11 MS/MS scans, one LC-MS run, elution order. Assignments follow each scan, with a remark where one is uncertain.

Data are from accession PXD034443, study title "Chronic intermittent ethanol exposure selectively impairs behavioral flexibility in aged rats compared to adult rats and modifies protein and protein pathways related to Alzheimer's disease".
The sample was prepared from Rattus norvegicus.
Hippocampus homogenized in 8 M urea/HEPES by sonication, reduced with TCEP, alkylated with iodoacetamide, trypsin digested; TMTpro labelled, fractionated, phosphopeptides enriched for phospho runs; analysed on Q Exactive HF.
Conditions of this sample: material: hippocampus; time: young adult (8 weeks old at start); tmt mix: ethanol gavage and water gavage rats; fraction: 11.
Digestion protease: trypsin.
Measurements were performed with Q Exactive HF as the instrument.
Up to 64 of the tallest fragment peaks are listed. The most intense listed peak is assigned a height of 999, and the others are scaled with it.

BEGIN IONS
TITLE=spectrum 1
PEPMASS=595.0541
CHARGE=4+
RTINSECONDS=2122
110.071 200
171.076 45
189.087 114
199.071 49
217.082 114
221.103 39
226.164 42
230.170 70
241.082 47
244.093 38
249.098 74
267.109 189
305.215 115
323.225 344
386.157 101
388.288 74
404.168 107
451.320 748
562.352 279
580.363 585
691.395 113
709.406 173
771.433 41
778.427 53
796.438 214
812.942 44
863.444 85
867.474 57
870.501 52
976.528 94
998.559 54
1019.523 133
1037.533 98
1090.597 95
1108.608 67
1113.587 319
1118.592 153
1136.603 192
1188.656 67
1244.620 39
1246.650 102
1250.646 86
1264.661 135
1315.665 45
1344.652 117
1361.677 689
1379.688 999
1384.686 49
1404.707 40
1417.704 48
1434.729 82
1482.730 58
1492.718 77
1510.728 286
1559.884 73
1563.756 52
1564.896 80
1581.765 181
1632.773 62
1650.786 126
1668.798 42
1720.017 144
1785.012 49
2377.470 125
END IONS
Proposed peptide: (+304.21)-EHHLSEVQN(+0.98)MASEEK(+304.21) 0.98
Ions assigned:
ion	m/z
b9+	1379.688
y1+	451.320
b9-H2O+	1361.677
y2+	580.363
b10+	1510.728
y2-H2O+	562.352
y4+	796.438
imm(H)	110.071
b7+	1136.603
b11+	1581.765
y3+	709.406
b7-H2O+	1118.592
b8+	1264.661
b6-H2O+	1019.523
b12-H2O+	1650.786
intact tag	305.215
internal-SE	217.082
internal-SE-CO	189.087
y3-H2O+	691.395
b8-H2O+	1246.650
b6+	1037.533
b10-H2O+	1492.718
a7+	1108.608
a10+	1482.730
y5+	867.474
y4-H2O+	778.427
b11-H2O+	1563.756
internal-SE-H2O	199.071
b12+	1668.798
y1++	226.164
internal-QN(+0.98)	244.093

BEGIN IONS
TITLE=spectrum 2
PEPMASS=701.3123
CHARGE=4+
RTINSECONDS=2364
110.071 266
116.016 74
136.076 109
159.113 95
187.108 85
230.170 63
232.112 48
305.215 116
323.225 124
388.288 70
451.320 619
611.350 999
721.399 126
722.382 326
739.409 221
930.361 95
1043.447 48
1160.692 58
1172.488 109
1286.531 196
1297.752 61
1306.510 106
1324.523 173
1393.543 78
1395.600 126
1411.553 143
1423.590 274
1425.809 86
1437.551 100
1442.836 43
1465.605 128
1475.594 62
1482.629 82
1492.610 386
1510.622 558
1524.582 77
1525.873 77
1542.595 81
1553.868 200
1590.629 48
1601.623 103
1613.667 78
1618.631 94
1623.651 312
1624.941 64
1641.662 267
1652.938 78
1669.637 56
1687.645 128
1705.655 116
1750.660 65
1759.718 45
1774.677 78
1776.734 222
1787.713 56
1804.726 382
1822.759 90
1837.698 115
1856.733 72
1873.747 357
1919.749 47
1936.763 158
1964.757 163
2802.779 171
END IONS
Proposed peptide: VSTC(+57.02)TDHELENHSMYC(+57.02)VQC(+57.02)K(+304.21) 0.99
Ions assigned:
ion	m/z
y2+	611.350
y1+	451.320
b13+	1510.622
b13-H2O+	1492.610
b15+	1804.726
y3-NH3+	722.382
b14-H2O+	1623.651
b12+	1423.590
b14+	1641.662
imm(H)	110.071
a15+	1776.734
y3+	739.409
b11+	1286.531
b16+	1964.757
a16+	1936.763
a12+	1395.600
y3-H2O+	721.399
intact tag	305.215
imm(Y)	136.076
b10+	1172.488
a2+	159.113
b8+	930.361
b2+	187.108
a13+	1482.629
a14+	1613.667
b15-NH3+	1787.713
b9+	1043.447

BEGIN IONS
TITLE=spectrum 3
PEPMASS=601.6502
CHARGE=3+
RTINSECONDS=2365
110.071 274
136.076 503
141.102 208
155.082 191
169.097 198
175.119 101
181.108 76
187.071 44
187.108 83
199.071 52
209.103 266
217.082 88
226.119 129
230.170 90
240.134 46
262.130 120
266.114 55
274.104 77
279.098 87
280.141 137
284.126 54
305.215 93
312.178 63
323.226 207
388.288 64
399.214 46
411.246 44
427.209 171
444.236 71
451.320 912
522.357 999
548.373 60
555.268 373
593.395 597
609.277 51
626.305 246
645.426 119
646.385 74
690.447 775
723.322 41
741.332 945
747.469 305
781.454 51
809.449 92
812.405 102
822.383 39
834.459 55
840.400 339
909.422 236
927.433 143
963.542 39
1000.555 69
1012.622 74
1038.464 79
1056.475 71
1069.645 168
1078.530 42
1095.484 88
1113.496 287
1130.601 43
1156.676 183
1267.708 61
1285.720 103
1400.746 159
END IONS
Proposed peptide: HAAFQADVSEGPAAK(+304.21) 0.99
Ions assigned:
ion	m/z
y2+	522.357
b7+	741.332
y1+	451.320
y4+	690.447
y3+	593.395
b5+	555.268
b8+	840.400
y5+	747.469
b11+	1113.496
imm(H)	110.071
b2+	209.103
b6+	626.305
b9-H2O+	909.422
internal-PA-CO	141.102
internal-PA	169.097
internal-GP	155.082
b4+	427.209
b9+	927.433
b3+	280.141
internal-GPA	226.119
b3-H2O+	262.130
a8+	812.405
intact tag	305.215
internal-SE	217.082
b11-H2O+	1095.484
internal-VS	187.108
b10-H2O+	1038.464
internal-SEG	274.104
a2+	181.108
b10+	1056.475
internal-EGP-H2O	266.114
internal-EGP	284.126
internal-SE-H2O	199.071
b6-NH3+	609.277
internal-PAA	240.134
a4+	399.214
internal-AD	187.071
b7-H2O+	723.322
b8-H2O+	822.383
y7+	963.542

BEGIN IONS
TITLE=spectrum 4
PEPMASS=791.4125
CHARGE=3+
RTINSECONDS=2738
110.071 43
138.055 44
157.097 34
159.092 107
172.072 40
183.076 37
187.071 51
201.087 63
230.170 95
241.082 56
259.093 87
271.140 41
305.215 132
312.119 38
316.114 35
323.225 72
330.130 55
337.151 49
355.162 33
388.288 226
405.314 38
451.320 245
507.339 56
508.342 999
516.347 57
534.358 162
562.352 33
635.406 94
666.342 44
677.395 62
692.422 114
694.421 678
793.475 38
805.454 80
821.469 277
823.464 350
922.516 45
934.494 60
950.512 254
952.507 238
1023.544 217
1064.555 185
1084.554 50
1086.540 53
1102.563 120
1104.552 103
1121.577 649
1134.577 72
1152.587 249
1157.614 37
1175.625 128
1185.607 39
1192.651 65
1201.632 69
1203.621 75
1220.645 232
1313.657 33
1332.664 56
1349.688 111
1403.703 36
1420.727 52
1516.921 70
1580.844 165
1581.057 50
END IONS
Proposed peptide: K(+304.21)TTGEENGVEAEEWGK(+304.21) 0.95
Ions assigned:
ion	m/z
y2+	508.342
y3+	694.421
b8+	1121.577
y4+	823.464
b5+	821.469
b6+	950.512
y7+	1152.587
y1+	451.320
y5+	952.507
b9+	1220.645
y6+	1023.544
b7+	1064.555
b2+	534.358
intact tag	305.215
b4+	692.422
b10+	1349.688
imm(W)	159.092
b8-NH3+	1104.552
b3+	635.406
internal-EE	259.093
y4-H2O+	805.454
b9-NH3+	1203.621
y7-H2O+	1134.577
a9+	1192.651
internal-EA	201.087
y3-NH3+	677.395
y5-H2O+	934.494
b2-H2O+	516.347
b10-NH3+	1332.664
internal-EE-H2O	241.082
internal-EAE	330.130
b11+	1420.727
internal-GE	187.071
a6+	922.516
b10-H2O++	666.342
internal-NGV	271.140
internal-NG	172.072
a5+	793.475
internal-EAE-H2O	312.119
a1+	405.314
internal-EA-H2O	183.076
b11-NH3+	1403.703
internal-GEE	316.114
internal-GV	157.097

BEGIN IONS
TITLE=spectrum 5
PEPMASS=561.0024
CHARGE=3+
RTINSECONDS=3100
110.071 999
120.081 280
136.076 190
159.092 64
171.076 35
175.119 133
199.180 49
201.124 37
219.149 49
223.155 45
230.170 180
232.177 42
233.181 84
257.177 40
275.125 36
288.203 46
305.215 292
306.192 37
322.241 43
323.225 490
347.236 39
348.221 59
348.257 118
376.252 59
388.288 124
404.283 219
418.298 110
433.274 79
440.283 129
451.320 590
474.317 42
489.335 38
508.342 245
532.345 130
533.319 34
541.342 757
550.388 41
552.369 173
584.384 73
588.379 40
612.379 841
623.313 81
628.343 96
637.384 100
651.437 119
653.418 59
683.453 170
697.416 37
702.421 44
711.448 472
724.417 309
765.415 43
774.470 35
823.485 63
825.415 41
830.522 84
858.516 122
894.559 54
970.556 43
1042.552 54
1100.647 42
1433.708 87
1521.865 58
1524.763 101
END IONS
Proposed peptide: (+304.21)-VHAVFVSEGK(+304.21) 0.99
Ions assigned:
ion	m/z
imm(H)	110.071
b3+	612.379
b2+	541.342
y1+	451.320
b4+	711.448
y4+	724.417
intact tag	305.215
imm(F)	120.081
y2+	508.342
b1+	404.283
a4+	683.453
b5+	858.516
y3+	637.384
a5+	830.522
a3+	584.384
y5+	823.485
y6+	970.556

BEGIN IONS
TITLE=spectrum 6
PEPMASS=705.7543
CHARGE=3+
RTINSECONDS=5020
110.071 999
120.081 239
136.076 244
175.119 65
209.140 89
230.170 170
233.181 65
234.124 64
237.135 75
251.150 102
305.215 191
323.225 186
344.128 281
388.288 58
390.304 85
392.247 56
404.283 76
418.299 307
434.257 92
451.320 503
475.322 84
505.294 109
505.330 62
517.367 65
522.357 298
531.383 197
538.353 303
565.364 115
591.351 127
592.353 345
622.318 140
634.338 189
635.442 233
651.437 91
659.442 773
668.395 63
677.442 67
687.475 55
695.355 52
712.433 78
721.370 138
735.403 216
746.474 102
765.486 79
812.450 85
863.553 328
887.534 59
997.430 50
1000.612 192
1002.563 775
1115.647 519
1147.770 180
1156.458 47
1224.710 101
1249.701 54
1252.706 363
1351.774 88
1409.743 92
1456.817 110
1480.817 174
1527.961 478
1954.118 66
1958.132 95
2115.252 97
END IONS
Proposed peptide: (+304.21)-ILQPMDIHVELAK(+304.21) 0.99
Ions assigned:
ion	m/z
imm(H)	110.071
b6+	1002.563
b3+	659.442
b7+	1115.647
y1+	451.320
b8+	1252.706
y5+	863.553
b1+	418.299
y2+	522.357
internal-PMD	344.128
y3+	635.442
b2+	531.383
y6+	1000.612
intact tag	305.215
b10+	1480.817
y10+	1456.817
y4-H2O+	746.474
internal-IH	251.150
a8+	1224.710
prec+	2115.252
internal-HV-CO	209.140
b9+	1351.774
a1+	390.304
internal-HV	237.135
y2-NH3+	505.330
b5+	887.534

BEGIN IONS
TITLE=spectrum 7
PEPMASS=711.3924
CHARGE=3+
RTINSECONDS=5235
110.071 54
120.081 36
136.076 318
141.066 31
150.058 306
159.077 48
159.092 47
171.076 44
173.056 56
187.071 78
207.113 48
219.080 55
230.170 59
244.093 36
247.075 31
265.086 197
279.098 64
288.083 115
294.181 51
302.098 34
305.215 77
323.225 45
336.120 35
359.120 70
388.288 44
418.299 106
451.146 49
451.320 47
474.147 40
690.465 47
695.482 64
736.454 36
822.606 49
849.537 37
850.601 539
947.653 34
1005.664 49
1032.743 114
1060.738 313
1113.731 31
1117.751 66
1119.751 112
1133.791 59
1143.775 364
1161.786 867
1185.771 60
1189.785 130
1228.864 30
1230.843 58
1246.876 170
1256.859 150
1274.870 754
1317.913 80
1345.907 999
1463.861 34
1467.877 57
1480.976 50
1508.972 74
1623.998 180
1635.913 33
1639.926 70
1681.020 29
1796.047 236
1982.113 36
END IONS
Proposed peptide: (+304.21)-LK(+304.21)PLTLAYDGDADM picked at isotope +1 0.99
Ions assigned:
ion	m/z
b7+	1345.907
b5+	1161.786
b6+	1274.870
b2+	850.601
b5-H2O+	1143.775
imm(Y)	136.076
b4+	1060.738
y1+	150.058
b11+	1796.047
y2+	265.086
b9+	1623.998
a6+	1246.876
b6-H2O+	1256.859
internal-DGD	288.083
a4+	1032.743
b1+	418.299
a7+	1317.913
internal-DA	187.071
intact tag	305.215
b8+	1508.972
internal-DGDA	359.120
internal-YD	279.098
a5+	1133.791
internal-DG	173.056
a8+	1480.976
y4+	451.146
a2+	822.606
internal-DA-CO	159.077
internal-GDA	244.093
b13+	1982.113
y3+	336.120
internal-DAD	302.098
b3+	947.653
y2-H2O+	247.075
b10+	1681.020

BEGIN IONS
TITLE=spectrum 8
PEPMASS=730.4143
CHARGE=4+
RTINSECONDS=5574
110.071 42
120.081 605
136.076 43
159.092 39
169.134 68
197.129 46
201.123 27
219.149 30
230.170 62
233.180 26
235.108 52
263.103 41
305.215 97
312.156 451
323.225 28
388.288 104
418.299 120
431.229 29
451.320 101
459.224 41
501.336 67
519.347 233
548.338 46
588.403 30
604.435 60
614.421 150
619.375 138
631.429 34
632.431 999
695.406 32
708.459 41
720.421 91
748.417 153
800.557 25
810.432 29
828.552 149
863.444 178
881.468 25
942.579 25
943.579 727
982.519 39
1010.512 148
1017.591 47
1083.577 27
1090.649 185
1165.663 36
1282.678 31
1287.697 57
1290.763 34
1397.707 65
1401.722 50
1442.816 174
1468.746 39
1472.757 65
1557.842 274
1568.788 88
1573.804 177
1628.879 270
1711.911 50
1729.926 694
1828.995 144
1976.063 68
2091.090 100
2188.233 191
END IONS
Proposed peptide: (+304.21)-ITLPVDFVTADK(+304.21)FDEN(-17.03)AK(+304.21) 0.70
Ions assigned:
ion	m/z
b3+	632.431
b6+	943.579
y10+	1729.926
imm(F)	120.081
internal-PVD	312.156
y8+	1557.842
y9+	1628.879
b2+	519.347
b7+	1090.649
y5+	863.444
y7+	1442.816
y4+	748.417
b3-H2O+	614.421
b5+	828.552
y6+	1010.512
y11+	1828.995
y3+	619.375
b1+	418.299
y1+	451.320
y13+	2091.090
intact tag	305.215
internal-TADK(+304.21)	720.421
internal-PV-CO	169.134
y12+	1976.063
b2-H2O+	501.336
a3+	604.435
internal-DF-CO	235.108
y10-H2O+	1711.911
internal-PV	197.129
internal-DK(+304.21)	548.338
internal-DF	263.103
internal-PVDF	459.224
b9+	1290.763
internal-DK(+304.21)F	695.406
internal-DK(+304.21)FD	810.432
internal-VT	201.123
a5+	800.557

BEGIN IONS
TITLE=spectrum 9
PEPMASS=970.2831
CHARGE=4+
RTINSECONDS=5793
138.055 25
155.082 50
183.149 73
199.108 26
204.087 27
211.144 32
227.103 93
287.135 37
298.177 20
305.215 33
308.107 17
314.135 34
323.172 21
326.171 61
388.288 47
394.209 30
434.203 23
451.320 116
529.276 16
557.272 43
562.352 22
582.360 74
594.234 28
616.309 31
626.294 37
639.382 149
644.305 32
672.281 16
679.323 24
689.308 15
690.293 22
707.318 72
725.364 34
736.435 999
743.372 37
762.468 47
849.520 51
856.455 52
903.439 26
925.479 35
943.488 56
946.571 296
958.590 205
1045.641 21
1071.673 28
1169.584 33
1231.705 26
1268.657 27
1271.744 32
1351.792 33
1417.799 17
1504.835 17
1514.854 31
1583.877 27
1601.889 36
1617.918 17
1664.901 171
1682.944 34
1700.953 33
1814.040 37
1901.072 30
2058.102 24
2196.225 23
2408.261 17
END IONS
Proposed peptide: TGQFC(+57.02)LPVSLEK(+304.21)PPQAYSVLSPEVPLPGMK(+304.21) 0.99
Ions assigned:
ion	m/z
y4+	736.435
y6+	946.571
internal-PVSLEK(+304.21)	958.590
b12+	1664.901
y3+	639.382
y1+	451.320
internal-PE	227.103
y2+	582.360
internal-LP-CO	183.149
b6+	707.318
internal-PEV	326.171
y5+	849.520
internal-PG	155.082
internal-SLEK(+304.21)	762.468
internal-PPQAY	557.272
b3+	287.135
internal-SPE	314.135
intact tag	305.215
internal-LP	211.144
internal-PPQAYS	644.305
y9+	1271.744
internal-PPQA	394.209
b5+	594.234
b8+	903.439
internal-PE-CO	199.108
a6+	679.323
b16+	2058.102
b4+	434.203
b6-NH3+	690.293
internal-EK(+304.21)	562.352
internal-PPQ	323.172
y7+	1045.641
internal-LSP	298.177
internal-FC(+57.02)	308.107
b6-H2O+	689.308

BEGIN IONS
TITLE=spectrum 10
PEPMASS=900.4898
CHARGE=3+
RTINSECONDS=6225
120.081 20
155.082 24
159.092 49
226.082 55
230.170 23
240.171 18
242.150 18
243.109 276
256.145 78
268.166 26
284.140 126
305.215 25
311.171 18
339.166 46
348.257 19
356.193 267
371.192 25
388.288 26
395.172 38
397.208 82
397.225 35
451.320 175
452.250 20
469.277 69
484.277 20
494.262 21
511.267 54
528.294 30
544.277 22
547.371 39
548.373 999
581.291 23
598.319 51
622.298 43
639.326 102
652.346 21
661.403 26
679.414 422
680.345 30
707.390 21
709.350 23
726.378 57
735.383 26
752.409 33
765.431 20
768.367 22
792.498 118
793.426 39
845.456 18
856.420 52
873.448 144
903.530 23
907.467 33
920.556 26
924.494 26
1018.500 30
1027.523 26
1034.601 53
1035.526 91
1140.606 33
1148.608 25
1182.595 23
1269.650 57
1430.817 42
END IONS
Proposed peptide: NQLLEQFPGIEPWLNQIMPK(+304.21) 0.99
Ions assigned:
ion	m/z
y2+	548.373
y3+	679.414
b2+	243.109
b3+	356.193
y1+	451.320
b7+	873.448
internal-PW	284.140
y4+	792.498
internal-PWLNQ	639.326
internal-PGIE	397.208
internal-PW-CO	256.145
b4+	469.277
b11+	1269.650
b6+	726.378
b2-NH3+	226.082
internal-PWLN	511.267
y6+	1034.601
b7-NH3+	856.420
b5+	598.319
imm(W)	159.092
b3-NH3+	339.166
y9+	1430.817
internal-PWL	397.225
internal-PWLNQI	752.409
b10+	1140.606
internal-PGIEPW	680.345
y3-H2O+	661.403
y5+	920.556
internal-PGI	268.166
b9+	1027.523
internal-LEQ	371.192
intact tag	305.215
internal-PG	155.082
b5-NH3+	581.291
y5-NH3+	903.530
b6-NH3+	709.350
internal-PGIEP	494.262
internal-QLLE	484.277
b4-NH3+	452.250
imm(F)	120.081
a7+	845.456
internal-QL	242.150

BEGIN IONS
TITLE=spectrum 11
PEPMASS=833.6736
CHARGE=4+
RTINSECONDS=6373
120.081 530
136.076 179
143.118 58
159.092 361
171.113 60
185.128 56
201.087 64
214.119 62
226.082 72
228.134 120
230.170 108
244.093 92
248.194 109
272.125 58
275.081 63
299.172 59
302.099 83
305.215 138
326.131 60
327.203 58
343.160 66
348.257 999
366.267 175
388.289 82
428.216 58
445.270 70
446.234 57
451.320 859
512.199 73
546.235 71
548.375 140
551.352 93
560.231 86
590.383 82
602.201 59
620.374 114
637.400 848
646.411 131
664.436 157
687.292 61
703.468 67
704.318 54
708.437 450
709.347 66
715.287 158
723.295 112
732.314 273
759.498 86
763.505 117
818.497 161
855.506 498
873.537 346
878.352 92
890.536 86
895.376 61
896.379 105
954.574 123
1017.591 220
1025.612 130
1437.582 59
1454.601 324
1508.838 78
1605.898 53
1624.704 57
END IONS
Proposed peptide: WSAC(+57.02)NIYSTQNEVAAALAEAGVAVFAWK(+304.21) 0.90
Ions assigned:
ion	m/z
y1+	451.320
y2+	637.400
imm(F)	120.081
y4+	855.506
y3+	708.437
imm(W)	159.092
b12+	1454.601
b6+	732.314
imm(Y)	136.076
b6-NH3+	715.287
intact tag	305.215
y6+	1025.612
y5+	954.574
internal-NI	228.134
y2-NH3+	620.374
internal-NE	244.093
b7-NH3+	878.352
internal-NE-H2O	226.082
internal-NEV	343.160
internal-AE	201.087
internal-C(+57.02)N	275.081
internal-AAA	214.119
b7+	895.376
internal-VA	171.113
b5-NH3+	602.201
b12-NH3+	1437.582
internal-AGVA	299.172
internal-AEA	272.125
internal-AAAL	327.203
internal-VA-CO	143.118
b14+	1624.704
internal-AL	185.128
a6+	704.318